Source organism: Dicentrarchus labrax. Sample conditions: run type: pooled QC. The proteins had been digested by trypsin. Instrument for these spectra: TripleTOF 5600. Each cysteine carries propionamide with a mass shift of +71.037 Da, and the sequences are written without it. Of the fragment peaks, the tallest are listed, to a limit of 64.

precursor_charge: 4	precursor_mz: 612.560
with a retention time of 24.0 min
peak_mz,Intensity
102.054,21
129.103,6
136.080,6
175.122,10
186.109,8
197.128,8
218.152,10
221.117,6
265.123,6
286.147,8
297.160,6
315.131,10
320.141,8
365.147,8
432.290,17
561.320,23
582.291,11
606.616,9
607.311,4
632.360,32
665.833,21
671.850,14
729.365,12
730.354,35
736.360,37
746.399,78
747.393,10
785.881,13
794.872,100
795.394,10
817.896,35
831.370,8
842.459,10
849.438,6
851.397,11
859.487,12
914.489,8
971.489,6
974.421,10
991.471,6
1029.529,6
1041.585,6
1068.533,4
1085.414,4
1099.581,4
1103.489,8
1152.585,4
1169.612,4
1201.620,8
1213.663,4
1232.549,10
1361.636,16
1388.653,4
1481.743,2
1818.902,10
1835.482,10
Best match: VKETTERLEDEEEINAELTAK [confident, 99%]
Molecular formula: C102H171N27O42 | Share of listed intensity explained: 59% | Residues the ladder does not order: V1-E9, L18-T19, A20-K21
Peak assignments:
794.872,b13²⁺
746.399,y7
730.354,b12²⁺
632.360,y6
561.320,y5
102.054,immonium E
665.833,b11²⁺
432.290,y4
1361.636,y12
785.881,b13-H2O²⁺
729.365,y7-NH3
859.487,y8
851.397,b14²⁺
218.152,y2
315.131,internal NAE
842.459,y8-NH3
1201.620,b10
129.103,y1-H2O
221.117,b4-NH3²⁺
971.489,y9-NH3
1099.581,y10-H2O